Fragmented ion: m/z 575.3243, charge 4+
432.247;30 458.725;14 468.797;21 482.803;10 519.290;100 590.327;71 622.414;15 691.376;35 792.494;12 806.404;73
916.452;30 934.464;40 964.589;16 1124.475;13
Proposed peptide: IDLNPIKGLLTSVQDTASSVAR
Posterior probability: 0.90
Modified residues: none
Monoisotopic mass: 2297.2591 Da
Matched intensity: 81%
Cleavages seen: 6 of 21
Observed mass: 2297.268 Da
Residues the ladder does not order: I1-L9, L10-V13, S18-R22
Annotation:
* 519.290 = y5
* 806.404 = y8
* 590.327 = y6
* 934.464 = y9
* 691.376 = y7
* 916.452 = y9-18
* 964.589 = b9
* 458.725 = y9-18(2+)
* 482.803 = b9(2+)

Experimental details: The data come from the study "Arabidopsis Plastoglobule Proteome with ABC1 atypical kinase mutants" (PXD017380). The biological material was derived from Arabidopsis thaliana. The protein sample was treated with trypsin for digestion. The instrument was Q Exactive.